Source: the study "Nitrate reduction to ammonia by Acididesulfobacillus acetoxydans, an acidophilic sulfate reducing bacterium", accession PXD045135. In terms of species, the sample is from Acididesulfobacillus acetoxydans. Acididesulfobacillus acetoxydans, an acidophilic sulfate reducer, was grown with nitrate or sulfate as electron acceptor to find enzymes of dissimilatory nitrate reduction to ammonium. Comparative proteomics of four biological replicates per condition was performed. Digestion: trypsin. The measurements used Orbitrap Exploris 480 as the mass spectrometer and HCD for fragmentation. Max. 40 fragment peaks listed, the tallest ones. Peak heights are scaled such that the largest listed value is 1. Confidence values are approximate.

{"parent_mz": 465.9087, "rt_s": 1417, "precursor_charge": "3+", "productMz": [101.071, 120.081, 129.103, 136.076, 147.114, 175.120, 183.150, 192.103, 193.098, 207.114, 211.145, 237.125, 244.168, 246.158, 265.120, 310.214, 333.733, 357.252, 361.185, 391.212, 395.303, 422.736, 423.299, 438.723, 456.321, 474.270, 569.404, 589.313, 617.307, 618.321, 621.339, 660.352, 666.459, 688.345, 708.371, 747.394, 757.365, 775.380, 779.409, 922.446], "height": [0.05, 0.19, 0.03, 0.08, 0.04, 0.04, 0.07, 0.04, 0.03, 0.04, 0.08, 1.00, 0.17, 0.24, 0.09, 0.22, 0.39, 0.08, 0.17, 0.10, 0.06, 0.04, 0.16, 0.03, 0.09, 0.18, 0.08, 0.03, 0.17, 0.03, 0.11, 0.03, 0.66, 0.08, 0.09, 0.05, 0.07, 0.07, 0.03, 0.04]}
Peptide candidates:
#1 SRFPEASFIDAR	0.99
Modified residues: none | Elemental formula: C62H94N18O19 | Calculated monoisotopic mass: 1394.6943 Da | Matched intensity: 31% | Backbone bonds with an ion: 8 of 11 | Protein: Amidohydrolase family (DEACI_0295, A0A8S0VYG4) | Taxon: Acididesulfobacillus acetoxydans | Observed mass: 1394.704 Da | Order taken from the database: S1-F3, P4-E5
Fragment assignments: 120.08 = F immonium, 175.12 = y1, 246.16 = y2, 361.19 = y3, 391.21 = b3, 474.27 = y4, 589.31 = a5, 617.31 = b5, 621.34 = y5, 660.35 = a6, 688.35 = b6, 708.37 = y6, 757.37 = b7-H2O, 775.38 = b7, 779.41 = y7, 922.45 = b8
Likely interfering peptide: TYPLVLPK (2+), giving 147.11 = y1, 244.17 = y2, 265.12 = b2, 357.25 = y3, 456.32 = y4, 569.40 = y5, 666.46 = y6